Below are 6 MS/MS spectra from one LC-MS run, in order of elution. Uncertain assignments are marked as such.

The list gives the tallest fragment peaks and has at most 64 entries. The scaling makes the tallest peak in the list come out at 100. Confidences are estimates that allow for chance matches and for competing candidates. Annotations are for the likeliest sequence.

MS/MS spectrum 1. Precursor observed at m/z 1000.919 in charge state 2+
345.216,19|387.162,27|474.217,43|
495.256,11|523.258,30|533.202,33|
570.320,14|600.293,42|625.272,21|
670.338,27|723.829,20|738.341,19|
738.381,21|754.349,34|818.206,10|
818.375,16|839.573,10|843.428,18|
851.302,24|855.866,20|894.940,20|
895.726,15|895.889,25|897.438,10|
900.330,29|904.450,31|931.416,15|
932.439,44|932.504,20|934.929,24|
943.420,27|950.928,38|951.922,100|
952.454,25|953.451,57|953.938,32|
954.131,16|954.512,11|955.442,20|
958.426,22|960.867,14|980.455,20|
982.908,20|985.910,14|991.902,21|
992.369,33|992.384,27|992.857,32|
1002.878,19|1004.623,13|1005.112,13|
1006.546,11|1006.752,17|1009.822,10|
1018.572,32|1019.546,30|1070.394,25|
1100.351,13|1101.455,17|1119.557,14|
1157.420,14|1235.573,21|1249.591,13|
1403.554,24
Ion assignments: 951.922 [p-H3PO4(2+)], 600.293 [b6], 1070.394 [b10], 991.902 [p-H2O(2+)], 931.416 [y8], 570.320 [y5], 495.256 [b5-H2O]
Ranked matches: {"LPQSSSSESS(+79.97)PPS(+79.97)PQPTK": "20%", "LPQSSSSES(+79.97)SPPS(+79.97)PQPTK": "15%", "LPQSSSS(+79.97)ESSPPS(+79.97)PQPTK": "10%", "LPQSS(+79.97)SSESSPPS(+79.97)PQPTK": "5%", "none of these": "50%"}

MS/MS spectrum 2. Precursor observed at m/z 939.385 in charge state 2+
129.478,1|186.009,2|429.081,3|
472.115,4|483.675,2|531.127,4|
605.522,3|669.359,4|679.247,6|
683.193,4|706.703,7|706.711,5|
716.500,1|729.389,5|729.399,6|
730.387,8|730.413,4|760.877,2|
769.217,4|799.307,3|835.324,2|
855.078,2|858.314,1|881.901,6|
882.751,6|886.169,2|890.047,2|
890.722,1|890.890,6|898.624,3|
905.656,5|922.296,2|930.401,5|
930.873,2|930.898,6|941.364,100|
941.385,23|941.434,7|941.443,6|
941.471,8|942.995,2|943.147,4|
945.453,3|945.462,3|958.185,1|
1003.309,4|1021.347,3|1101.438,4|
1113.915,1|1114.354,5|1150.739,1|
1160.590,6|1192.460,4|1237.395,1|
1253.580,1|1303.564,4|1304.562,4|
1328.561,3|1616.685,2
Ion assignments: 729.389 [y6], 1003.309 [b9-NH3], 945.462 [y8], 429.081 [b3], 1616.685 [y14], 835.324 [b8-H3PO4], 930.873 [p-NH3(2+)]
Ranked matches: {"C(+57.02)TS(+79.97)TTSSQSEPSEQLR": "25%", "C(+57.02)TSTTSS(+79.97)QSEPSEQLR": "20%", "C(+57.02)TSTTS(+79.97)SQSEPSEQLR": "15%", "C(+57.02)TSTT(+79.97)SSQSEPSEQLR": "15%", "none of these": "25%"}

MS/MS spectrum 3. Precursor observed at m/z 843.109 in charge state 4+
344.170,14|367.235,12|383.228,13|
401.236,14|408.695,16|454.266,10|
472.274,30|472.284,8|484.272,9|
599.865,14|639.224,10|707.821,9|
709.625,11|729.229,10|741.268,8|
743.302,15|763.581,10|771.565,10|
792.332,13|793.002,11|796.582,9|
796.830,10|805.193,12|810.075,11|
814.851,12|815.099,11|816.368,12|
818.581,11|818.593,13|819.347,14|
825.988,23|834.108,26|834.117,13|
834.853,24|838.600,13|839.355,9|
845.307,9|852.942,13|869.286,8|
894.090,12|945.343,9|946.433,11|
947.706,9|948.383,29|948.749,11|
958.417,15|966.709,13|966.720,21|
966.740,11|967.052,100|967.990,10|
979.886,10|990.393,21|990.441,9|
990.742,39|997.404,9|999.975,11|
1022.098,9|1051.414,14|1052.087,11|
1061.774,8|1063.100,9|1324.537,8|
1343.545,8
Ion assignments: 472.274 [b5], 990.393 [y26(3+)], 966.720 [y25(3+)], 408.695 [y7(2+)], 344.170 [y6(2+)], 401.236 [b4], 1051.414 [b28(3+)], 838.600 [p-H2O(4+)], 792.332 [y20(3+)], 383.228 [b4-H2O], 816.368 [y7], 796.830 [y28(4+) 13C], 454.266 [b5-H2O], 796.582 [y28(4+)], 707.821 [y12(2+)], 947.706 [y24(3+)], 1061.774 [y28(3+)]
Ranked matches: {"VSTLAGPS(+79.97)SDDENEEESKPEKEDEPQEDAK": "30%", "VSTLAGPSSDDENEEES(+79.97)KPEKEDEPQEDAK": "30%", "VSTLAGPSS(+79.97)DDENEEESKPEKEDEPQEDAK": "25%", "none of these": "15%"}
Taxon: Homo sapiens

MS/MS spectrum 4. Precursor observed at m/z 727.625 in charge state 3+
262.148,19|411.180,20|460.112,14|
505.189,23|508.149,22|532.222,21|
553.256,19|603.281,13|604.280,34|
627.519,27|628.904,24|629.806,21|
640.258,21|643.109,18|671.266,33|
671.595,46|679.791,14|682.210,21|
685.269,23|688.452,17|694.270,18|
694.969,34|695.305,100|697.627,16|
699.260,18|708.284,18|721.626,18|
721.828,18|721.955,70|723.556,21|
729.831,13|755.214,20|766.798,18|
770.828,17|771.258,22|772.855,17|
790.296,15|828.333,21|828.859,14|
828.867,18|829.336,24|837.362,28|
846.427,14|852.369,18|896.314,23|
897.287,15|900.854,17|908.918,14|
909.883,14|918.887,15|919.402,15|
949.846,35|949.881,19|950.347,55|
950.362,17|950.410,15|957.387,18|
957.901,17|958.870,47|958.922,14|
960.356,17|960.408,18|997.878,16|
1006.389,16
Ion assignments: 721.955 [p-NH3(3+)], 958.870 [y15(2+)], 694.969 [p-H3PO4(3+)], 671.266 [y11-NH3(2+)], 837.362 [y14(2+)], 829.336 [b13-H2O(2+)], 508.149 [b3], 949.881 [y15-H2O(2+)], 262.148 [y2], 721.626 [p-H2O(3+)], 950.362 [y15-NH3(2+)], 960.356 [b15(2+)], 772.855 [y13(2+)], 828.859 [y14-NH3(2+)], 460.112 [internal-Y(+79.97)ES], 679.791 [y11(2+)], 603.281 [y5]
Ranked matches: {"TYY(+79.97)ESVRTPGTY(+79.97)PEDSR": "50%", "TYY(+79.97)ESVRTPGT(+79.97)YPEDSR": "15%", "TYY(+79.97)ESVRT(+79.97)PGTYPEDSR": "10%", "TY(+79.97)YESVRTPGTY(+79.97)PEDSR": "5%", "none of these": "20%"}
Taxon: Homo sapiens

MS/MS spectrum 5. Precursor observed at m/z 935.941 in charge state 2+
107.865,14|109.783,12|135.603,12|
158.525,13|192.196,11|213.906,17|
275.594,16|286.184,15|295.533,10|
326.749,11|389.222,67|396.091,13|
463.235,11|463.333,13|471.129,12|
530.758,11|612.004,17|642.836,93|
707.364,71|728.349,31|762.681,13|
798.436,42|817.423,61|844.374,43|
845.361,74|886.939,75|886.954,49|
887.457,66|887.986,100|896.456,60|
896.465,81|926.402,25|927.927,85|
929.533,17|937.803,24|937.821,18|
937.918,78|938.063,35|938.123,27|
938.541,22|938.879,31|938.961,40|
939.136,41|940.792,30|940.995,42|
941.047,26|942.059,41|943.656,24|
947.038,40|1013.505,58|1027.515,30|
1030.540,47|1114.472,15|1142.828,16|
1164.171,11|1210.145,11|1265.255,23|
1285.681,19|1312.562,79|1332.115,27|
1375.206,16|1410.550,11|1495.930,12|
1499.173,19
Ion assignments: 642.836 [y11(2+)], 1312.562 [b10], 707.364 [y12(2+)], 389.222 [y3], 887.457 [p-H3PO4(2+) 13C], 886.954 [p-H3PO4(2+)], 844.374 [b6], 1027.515 [y9]
Ranked matches: {"Y(+79.97)TLETRPNQEGIDVR": "90%"}
Taxon: Homo sapiens

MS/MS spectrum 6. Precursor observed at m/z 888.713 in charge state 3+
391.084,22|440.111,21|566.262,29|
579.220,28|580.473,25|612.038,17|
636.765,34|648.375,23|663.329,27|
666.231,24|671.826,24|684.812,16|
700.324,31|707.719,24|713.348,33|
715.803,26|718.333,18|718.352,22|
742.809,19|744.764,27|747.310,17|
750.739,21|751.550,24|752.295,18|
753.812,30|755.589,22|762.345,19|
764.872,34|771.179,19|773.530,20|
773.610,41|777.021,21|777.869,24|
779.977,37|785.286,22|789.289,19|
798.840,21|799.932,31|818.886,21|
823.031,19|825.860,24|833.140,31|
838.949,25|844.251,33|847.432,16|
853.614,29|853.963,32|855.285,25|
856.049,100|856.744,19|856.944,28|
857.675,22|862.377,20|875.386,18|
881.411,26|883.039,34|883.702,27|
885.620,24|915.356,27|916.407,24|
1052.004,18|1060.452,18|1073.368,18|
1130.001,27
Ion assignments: 856.049 [p-H3PO4(3+)], 883.039 [p-NH3(3+)], 713.348 [b12-H3PO4(2+)], 753.812 [b12-NH3(2+)], 915.356 [y7], 916.407 [b8-H3PO4], 825.860 [y13(2+)], 718.352 [b6], 762.345 [b12(2+)], 875.386 [b14(2+)]
Ranked matches: {"(-17.03)-QQDLHLES(+79.97)PQRQPEY(+79.97)SPESPR": "25%", "(-17.03)-QQDLHLES(+79.97)PQRQPEYS(+79.97)PESPR": "20%", "(-17.03)-QQDLHLES(+79.97)PQRQPEYSPES(+79.97)PR": "15%", "none of these": "40%"}

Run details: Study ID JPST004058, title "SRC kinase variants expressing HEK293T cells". The sample under study is from Homo sapiens. Sample details: strain: HEK293T; material: cell lysate; extract: TiO2 phosphopeptide enrichment. Protein cleavage by trypsin.